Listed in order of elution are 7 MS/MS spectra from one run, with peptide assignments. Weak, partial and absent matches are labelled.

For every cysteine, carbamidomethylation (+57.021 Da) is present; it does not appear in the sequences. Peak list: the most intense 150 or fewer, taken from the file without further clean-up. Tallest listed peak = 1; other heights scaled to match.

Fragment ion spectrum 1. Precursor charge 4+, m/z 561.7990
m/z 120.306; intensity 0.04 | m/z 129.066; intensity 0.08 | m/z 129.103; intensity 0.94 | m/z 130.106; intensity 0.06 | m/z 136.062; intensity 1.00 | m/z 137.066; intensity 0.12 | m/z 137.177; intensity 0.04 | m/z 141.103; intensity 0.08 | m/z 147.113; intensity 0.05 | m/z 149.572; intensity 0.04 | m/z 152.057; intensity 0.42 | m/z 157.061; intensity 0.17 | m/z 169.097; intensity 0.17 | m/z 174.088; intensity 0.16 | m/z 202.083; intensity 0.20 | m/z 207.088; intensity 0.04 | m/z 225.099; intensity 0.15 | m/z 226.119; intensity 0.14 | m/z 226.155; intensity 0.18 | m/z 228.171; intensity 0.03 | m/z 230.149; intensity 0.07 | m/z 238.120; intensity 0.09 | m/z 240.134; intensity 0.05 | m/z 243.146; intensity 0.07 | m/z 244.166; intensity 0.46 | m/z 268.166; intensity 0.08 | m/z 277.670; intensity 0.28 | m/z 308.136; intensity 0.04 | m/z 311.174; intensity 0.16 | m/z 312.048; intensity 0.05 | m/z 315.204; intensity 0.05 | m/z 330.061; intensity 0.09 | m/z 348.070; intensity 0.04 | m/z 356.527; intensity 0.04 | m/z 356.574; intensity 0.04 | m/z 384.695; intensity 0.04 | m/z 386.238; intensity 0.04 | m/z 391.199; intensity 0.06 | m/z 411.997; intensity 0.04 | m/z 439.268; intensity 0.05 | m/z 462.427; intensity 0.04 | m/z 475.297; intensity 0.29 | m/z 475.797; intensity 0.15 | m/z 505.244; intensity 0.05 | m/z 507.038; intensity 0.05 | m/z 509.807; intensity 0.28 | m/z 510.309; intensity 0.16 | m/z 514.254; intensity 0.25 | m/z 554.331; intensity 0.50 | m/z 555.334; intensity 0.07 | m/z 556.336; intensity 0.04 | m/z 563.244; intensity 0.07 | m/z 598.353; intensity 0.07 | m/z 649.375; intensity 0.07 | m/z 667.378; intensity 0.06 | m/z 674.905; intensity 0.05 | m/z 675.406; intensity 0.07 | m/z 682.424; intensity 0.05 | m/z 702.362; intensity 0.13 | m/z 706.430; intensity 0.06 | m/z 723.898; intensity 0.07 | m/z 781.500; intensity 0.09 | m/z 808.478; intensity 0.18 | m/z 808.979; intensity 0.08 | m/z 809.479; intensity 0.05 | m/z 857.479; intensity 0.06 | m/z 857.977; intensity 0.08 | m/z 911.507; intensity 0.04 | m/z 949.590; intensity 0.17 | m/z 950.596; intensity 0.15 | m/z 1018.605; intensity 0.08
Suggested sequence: NSSNKPAVTTKS(ph)PAVKPAAAPK
Certainty: confident
Species: Homo sapiens
Neutral mass: 2243.167 Da
Marked peaks: 129.10 = y1-H2O | 130.11 = y1-H2O isotope | 147.11 = y1 | 174.09 = a2 | 202.08 = b2 | 226.16 = y2-H2O | 240.13 = int PAA | 244.17 = y2 | 268.17 = int PAV | 277.67 = y6 2+ | 311.17 = int PAAA | 315.20 = y3 | 386.24 = y4 | 391.20 = b8-NH3 2+ | 475.30 = y10 2+ | 475.80 = y10 2+ isotope | 509.81 = y11-H3PO4 2+ | 510.31 = y11-H3PO4 2+ isotope | 554.33 = y6 | 555.33 = y6 isotope | 556.34 = y6 2nd isotope | 674.91 = y14-H3PO4 2+ | 675.41 = y14-H3PO4 2+ isotope | 682.42 = y7 | 723.90 = y14 2+ | 781.50 = y8 | 808.48 = y17-H3PO4 2+ | 808.98 = y17-H3PO4 2+ isotope | 809.48 = y17-H3PO4 2+ 2nd isotope | 857.48 = y17 2+ | 857.98 = y17 2+ isotope | 949.59 = y10 | 950.60 = y10 isotope | 1018.61 = y11-H3PO4

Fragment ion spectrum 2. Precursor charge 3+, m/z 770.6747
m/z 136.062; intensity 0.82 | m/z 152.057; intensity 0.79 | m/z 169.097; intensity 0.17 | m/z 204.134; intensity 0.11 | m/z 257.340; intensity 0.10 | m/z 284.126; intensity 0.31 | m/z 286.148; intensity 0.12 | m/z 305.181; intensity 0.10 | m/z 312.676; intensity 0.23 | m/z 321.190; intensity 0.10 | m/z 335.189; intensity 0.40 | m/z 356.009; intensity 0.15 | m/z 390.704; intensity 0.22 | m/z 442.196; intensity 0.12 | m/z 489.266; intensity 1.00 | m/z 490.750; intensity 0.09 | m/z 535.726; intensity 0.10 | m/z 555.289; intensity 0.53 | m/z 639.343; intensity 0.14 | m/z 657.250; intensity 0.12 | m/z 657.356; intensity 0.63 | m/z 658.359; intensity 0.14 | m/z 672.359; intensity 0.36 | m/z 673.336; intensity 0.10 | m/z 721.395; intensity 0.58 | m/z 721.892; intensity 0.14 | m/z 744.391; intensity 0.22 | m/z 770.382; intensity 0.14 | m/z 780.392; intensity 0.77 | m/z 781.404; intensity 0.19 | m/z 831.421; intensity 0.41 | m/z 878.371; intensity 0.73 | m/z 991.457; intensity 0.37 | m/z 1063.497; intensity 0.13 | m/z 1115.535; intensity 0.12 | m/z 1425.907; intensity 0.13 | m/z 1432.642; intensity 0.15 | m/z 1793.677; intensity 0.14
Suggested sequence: RESIS(ph)PQPADSACSSPAPSTGK
Certainty: fairly confident
Could also be: RES(ph)ISPQPADSACSSPAPSTGK - doubtful
Localization is not certain.
Species: Homo sapiens
Neutral mass: 2309.002 Da
Marked peaks, taking the likeliest candidate: 169.10 = int PA | 204.13 = y2 | 284.13 = int PAD | 286.15 = b2 | 305.18 = y3 | 390.70 = b7-H3PO4 2+ | 442.20 = int PADSA | 489.27 = y5 | 555.29 = b5-H3PO4 | 639.34 = y7-H2O | 657.36 = y7 | 658.36 = y7 isotope | 744.39 = y8 | 780.39 = b7-H3PO4 | 831.42 = y9 | 878.37 = b7 | 991.46 = y10 | 1063.50 = b10-H3PO4 | 1432.64 = y15

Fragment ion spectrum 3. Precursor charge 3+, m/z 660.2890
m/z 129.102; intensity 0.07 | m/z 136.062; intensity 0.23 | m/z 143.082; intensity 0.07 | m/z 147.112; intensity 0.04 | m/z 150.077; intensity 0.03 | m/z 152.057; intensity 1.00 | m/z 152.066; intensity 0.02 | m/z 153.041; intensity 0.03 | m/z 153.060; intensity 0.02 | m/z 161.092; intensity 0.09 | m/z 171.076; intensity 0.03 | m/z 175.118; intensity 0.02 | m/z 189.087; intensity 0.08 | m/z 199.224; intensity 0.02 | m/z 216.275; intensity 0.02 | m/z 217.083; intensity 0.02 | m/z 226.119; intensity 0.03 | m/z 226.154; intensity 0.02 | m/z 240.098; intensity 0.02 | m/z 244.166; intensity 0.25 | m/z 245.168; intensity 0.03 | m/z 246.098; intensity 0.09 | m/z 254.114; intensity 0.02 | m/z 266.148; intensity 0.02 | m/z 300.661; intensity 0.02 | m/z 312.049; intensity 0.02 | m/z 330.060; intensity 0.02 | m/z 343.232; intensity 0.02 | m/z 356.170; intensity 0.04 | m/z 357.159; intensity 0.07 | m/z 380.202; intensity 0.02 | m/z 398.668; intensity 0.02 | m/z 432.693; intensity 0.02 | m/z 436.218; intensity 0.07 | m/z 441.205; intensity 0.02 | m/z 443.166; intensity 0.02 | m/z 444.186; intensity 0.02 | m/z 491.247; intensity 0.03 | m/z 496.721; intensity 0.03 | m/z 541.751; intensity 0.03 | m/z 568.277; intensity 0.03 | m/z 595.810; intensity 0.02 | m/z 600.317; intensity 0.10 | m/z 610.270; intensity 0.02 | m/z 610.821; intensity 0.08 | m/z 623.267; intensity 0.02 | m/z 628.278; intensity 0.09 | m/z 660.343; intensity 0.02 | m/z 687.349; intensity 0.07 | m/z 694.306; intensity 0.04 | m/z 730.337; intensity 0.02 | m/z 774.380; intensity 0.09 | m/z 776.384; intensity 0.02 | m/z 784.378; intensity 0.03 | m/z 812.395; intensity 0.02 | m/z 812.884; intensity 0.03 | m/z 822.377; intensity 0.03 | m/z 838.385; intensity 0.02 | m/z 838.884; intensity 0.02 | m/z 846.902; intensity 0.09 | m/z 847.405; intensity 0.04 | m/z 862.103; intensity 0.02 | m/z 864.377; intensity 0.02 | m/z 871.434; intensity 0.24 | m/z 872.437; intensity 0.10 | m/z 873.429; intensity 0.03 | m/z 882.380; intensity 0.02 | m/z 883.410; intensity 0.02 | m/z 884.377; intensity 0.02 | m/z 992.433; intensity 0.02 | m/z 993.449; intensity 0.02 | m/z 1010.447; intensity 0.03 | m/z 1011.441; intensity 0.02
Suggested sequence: STS(ph)GPRPGCQPSSPCVPK
Certainty: confident
Species: Homo sapiens
Neutral mass: 1977.845 Da
Marked peaks: 129.10 = y1-H2O | 147.11 = y1 | 161.09 = a2 | 171.08 = b2-H2O | 189.09 = b2 | 226.15 = y2-H2O | 244.17 = y2 | 245.17 = y2 isotope | 300.66 = y5 2+ | 343.23 = y3 | 357.16 = int PCV | 436.22 = y8 2+ | 491.25 = y9-H2O 2+ | 568.28 = b6-H3PO4 | 600.32 = y5 | 628.28 = int PSSPCV | 687.35 = y6 | 774.38 = y7 | 812.40 = y15 2+ | 846.90 = y16-H3PO4 2+ | 847.41 = y16-H3PO4 2+ isotope | 871.43 = y8 | 872.44 = y8 isotope | 882.38 = b9-H3PO4 | 1010.45 = b10-H3PO4 | 1011.44 = b10-H3PO4 isotope

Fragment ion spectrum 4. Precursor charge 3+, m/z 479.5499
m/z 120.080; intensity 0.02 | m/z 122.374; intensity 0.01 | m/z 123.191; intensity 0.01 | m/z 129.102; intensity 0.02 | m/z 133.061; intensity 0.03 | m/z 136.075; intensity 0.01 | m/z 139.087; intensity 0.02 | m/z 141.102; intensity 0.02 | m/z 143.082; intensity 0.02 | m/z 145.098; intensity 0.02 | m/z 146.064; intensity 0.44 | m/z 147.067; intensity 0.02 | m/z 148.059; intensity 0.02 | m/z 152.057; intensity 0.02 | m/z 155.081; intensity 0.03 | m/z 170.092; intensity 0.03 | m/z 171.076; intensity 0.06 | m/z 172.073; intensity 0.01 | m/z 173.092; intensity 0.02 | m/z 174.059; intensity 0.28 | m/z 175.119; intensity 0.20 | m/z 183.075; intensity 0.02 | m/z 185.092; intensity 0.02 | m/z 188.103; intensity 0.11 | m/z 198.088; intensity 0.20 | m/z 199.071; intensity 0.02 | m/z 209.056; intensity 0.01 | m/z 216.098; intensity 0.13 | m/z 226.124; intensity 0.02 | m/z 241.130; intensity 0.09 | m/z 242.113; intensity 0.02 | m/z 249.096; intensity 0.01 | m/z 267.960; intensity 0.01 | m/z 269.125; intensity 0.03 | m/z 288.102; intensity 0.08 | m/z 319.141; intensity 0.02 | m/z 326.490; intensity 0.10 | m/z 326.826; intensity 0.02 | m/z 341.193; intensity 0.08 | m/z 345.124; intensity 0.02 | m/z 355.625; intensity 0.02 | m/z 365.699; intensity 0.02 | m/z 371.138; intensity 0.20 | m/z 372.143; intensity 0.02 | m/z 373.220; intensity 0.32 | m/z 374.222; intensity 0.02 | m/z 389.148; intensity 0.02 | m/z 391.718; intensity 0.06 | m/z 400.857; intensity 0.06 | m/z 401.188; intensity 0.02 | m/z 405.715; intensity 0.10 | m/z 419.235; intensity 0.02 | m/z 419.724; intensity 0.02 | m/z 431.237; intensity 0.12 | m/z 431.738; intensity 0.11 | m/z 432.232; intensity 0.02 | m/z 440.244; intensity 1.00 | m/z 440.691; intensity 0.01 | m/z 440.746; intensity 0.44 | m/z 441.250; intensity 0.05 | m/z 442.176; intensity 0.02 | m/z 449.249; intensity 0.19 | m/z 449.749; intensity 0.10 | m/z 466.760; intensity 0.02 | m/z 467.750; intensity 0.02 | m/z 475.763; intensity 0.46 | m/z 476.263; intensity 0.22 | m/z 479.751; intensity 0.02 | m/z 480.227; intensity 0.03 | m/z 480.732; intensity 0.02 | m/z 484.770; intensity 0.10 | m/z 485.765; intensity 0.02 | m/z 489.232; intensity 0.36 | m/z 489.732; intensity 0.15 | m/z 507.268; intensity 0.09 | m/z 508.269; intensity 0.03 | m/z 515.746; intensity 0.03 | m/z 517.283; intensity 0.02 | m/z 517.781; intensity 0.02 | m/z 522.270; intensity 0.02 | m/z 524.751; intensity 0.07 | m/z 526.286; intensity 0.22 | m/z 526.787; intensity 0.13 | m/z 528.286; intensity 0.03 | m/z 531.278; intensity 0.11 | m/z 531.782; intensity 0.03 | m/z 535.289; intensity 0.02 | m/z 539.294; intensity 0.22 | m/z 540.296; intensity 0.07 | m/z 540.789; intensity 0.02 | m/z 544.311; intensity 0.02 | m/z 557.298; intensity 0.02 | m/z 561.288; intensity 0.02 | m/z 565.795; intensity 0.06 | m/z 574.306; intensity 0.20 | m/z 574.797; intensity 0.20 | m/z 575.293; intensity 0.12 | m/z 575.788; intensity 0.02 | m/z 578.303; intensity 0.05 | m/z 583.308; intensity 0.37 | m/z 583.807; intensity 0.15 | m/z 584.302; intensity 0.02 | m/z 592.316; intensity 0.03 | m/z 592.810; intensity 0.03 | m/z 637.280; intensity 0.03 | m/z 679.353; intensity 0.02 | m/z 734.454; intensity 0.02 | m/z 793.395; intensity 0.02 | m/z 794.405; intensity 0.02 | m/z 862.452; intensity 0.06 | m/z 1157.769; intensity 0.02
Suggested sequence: (ac)-MNTAPSRPS(ph)PTR
Certainty: fairly confident
Species: Homo sapiens
Neutral mass: 1435.628 Da
Marked peaks: 145.10 = int TA-CO | 146.06 = a1 | 147.07 = a1 isotope | 155.08 = int TA-H2O | 173.09 = int TA | 174.06 = b1 | 175.12 = y1 | 185.09 = int PS | 188.10 = int NT-CO | 198.09 = int NT-H2O | 216.10 = int NT | 288.10 = b2 | 319.14 = y5 2+ | 341.19 = int PSR | 371.14 = b3-H2O | 372.14 = b3-H2O isotope | 373.22 = y3 | 374.22 = y3 isotope | 389.15 = b3 | 391.72 = y7-H3PO4 2+ | 440.24 = y8-H3PO4 2+ | 440.75 = y8-H3PO4 2+ isotope | 441.25 = y8-H3PO4 2+ 2nd isotope | 442.18 = b4-H2O | 475.76 = y9-H3PO4 2+ | 476.26 = y9-H3PO4 2+ isotope | 489.23 = y8 2+ | 489.73 = y8 2+ isotope | 515.75 = y9-H2O 2+ | 524.75 = y9 2+ | 526.29 = y10-H3PO4 2+ | 526.79 = y10-H3PO4 2+ isotope | 539.29 = y5-H3PO4 | 540.30 = y5-H3PO4 isotope | 583.31 = y11-H3PO4 2+ | 583.81 = y11-H3PO4 2+ isotope

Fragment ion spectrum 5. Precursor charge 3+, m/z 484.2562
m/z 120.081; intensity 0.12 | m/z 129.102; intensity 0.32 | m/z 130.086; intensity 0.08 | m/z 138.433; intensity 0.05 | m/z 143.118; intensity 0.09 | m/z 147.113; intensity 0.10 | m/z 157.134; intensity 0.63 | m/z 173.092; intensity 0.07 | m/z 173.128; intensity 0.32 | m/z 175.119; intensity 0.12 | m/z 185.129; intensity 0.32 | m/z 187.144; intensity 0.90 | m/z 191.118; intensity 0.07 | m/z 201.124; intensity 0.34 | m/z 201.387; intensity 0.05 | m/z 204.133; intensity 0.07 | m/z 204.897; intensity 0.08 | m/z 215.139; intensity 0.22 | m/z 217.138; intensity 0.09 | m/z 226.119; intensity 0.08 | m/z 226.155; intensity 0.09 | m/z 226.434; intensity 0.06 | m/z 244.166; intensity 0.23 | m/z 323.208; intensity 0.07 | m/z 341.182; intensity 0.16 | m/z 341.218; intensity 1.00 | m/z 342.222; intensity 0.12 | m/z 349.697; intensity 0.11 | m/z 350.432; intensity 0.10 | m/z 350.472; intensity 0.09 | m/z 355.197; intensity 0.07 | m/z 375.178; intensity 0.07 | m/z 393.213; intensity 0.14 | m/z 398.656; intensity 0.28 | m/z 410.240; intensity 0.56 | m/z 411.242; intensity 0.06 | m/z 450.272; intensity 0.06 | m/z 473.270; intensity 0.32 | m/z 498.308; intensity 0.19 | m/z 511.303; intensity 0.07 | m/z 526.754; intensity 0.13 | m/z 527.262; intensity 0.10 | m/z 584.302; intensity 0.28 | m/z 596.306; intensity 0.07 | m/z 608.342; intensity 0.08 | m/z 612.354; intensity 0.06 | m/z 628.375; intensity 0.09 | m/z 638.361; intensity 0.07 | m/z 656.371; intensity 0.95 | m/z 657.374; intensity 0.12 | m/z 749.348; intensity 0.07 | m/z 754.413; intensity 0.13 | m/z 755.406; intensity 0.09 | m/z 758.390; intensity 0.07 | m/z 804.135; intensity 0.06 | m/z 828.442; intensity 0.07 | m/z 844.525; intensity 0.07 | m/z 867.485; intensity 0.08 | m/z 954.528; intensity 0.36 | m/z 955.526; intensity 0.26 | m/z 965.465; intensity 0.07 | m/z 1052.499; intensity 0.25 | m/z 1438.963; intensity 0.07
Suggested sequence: IATISLESKS(ph)PPK
Certainty: fairly confident
Could also be: IATISLES(ph)KSPPK - doubtful
Localization is not certain.
Species: Homo sapiens
Neutral mass: 1449.747 Da
Marked peaks, taking the likeliest candidate: 129.10 = y1-H2O | 130.09 = y1-NH3 | 147.11 = y1 | 157.13 = a2 | 185.13 = b2 | 226.16 = y2-H2O | 244.17 = y2 | 323.21 = y3-H2O | 341.22 = y3 | 342.22 = y3 isotope | 410.24 = y4-H3PO4 | 411.24 = y4-H3PO4 isotope | 526.75 = y9 2+ | 754.41 = y7-H3PO4 | 867.49 = y8-H3PO4 | 954.53 = y9-H3PO4 | 955.53 = y9-H3PO4 isotope | 965.47 = y8 | 1052.50 = y9

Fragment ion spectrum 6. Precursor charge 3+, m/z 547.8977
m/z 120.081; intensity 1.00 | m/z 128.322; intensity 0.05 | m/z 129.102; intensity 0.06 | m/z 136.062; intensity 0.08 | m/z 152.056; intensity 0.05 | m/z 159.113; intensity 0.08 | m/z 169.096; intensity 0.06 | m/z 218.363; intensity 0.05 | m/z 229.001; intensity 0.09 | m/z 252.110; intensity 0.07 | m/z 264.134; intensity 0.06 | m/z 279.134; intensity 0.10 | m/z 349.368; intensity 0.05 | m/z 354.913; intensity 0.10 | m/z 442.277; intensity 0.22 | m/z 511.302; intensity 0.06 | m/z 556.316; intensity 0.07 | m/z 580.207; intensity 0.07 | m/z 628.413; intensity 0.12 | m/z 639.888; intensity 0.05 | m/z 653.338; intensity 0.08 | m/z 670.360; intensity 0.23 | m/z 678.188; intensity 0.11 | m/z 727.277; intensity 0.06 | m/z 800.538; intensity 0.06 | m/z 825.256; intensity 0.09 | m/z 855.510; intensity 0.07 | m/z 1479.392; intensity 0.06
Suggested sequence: HNSS(ph)DGFFNNGPLR
Certainty: tentative
Could also be: HNS(ph)SDGFFNNGPLR - tentative
Localization is not certain.
Species: Homo sapiens
Neutral mass: 1640.671 Da
Marked peaks, taking the likeliest candidate: 120.08 = F immonium | 252.11 = b2 | 442.28 = y4 | 556.32 = y5 | 580.21 = b6-H3PO4 | 653.34 = y6-NH3 | 670.36 = y6 | 678.19 = b6 | 727.28 = b7-H3PO4 | 825.26 = b7

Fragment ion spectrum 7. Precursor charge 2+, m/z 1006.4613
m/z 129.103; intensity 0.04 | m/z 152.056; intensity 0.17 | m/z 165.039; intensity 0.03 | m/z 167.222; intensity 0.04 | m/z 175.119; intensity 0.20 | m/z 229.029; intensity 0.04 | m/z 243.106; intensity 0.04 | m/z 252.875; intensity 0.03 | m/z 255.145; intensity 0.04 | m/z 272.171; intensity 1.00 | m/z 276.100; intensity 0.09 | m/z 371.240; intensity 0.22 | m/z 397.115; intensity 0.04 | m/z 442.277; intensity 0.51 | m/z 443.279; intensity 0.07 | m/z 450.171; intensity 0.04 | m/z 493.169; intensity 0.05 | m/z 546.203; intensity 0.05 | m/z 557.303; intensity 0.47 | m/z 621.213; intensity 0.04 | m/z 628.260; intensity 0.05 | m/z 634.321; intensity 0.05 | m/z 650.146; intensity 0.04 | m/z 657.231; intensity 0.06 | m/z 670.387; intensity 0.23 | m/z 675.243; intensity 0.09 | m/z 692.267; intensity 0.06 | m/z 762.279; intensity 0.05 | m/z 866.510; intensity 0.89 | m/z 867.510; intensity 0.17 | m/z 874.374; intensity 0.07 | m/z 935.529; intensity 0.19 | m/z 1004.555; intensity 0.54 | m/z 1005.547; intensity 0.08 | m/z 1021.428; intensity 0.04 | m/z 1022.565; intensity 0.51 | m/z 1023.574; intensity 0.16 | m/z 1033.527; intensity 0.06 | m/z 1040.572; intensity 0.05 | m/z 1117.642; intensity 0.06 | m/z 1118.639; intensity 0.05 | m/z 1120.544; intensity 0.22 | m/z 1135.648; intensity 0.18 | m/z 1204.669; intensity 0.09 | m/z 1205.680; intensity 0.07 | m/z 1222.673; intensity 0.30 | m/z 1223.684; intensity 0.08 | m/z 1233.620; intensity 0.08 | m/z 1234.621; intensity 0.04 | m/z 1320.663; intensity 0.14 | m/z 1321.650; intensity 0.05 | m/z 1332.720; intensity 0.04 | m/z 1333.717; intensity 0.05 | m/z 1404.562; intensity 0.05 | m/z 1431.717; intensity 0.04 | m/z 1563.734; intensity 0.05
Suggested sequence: AGM(ox)SSNQSISS(ph)PVLDAVPR
Certainty: confident
Species: Homo sapiens
Neutral mass: 2010.908 Da
Marked peaks: 175.12 = y1 | 243.11 = int NQ | 255.15 = y2-NH3 | 272.17 = y2 | 276.10 = b3 | 371.24 = y3 | 442.28 = y4 | 443.28 = y4 isotope | 557.30 = y5 | 670.39 = y6 | 675.24 = b7-NH3 | 692.27 = b7 | 762.28 = b8-NH3 | 866.51 = y8 | 867.51 = y8 isotope | 874.37 = b9-H2O | 935.53 = y9-H3PO4 | 1022.57 = y10-H3PO4 | 1023.57 = y10-H3PO4 isotope | 1120.54 = y10 | 1135.65 = y11-H3PO4 | 1222.67 = y12-H3PO4 | 1223.68 = y12-H3PO4 isotope | 1233.62 = y11 | 1234.62 = y11 isotope | 1320.66 = y12

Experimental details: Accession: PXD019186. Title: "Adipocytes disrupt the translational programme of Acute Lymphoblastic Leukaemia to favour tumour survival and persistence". The analysed material came from Homo sapiens. The study asks how bone marrow adipocytes change the signalling of acute lymphoblastic leukaemia cells. Nalm-6 cells were co-cultured with 3T3-L1 adipocytes or pre-adipocytes for 24 or 72 h, then profiled by label-free phosphoproteomics. There were two biological replicates per condition, each injected twice. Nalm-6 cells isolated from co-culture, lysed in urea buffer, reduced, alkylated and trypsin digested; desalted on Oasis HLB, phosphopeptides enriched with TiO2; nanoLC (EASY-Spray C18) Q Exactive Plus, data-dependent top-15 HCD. Recorded for this sample: strain: Nalm-6; material: leukaemia cells isolated from co-culture; health: acute lymphoblastic leukaemia; medium: RPMI 1640 with 10% FBS; extract: phosphopeptides (TiO2 enrichment). Proteolysis was carried out with trypsin. Fragmentation: HCD.